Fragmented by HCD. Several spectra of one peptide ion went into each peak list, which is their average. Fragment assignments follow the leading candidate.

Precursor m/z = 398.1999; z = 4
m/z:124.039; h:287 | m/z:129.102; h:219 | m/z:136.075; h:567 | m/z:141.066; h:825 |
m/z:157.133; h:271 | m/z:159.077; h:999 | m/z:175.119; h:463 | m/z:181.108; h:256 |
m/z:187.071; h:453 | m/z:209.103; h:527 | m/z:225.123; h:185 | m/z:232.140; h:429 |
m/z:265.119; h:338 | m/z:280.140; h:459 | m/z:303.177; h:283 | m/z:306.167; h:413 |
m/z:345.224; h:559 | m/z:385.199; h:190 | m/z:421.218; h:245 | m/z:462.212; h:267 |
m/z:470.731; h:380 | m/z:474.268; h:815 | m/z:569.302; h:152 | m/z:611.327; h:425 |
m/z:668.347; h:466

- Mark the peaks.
  175.119 [y1]; 232.140 [y2]; 345.224 [y3]; 474.268 [y4]; 611.327 [y5]; 306.167 [y5^2]; 668.347 [y6]; 385.199 [y7^2]; 470.731 [y9^2]; 421.218 [y12^3]; 187.071 [b2]; 159.077 [a2]; 181.108 [int(AH-28)]; 209.103 [int(AH)]; 280.140 [int(AAH)]

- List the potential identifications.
  GEAAHALGNTGHEIGR
Certainty: 0.99

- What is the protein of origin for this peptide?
  Dermokine (DMKN, Q6E0U4), residues 100 to 115.

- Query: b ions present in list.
  b2.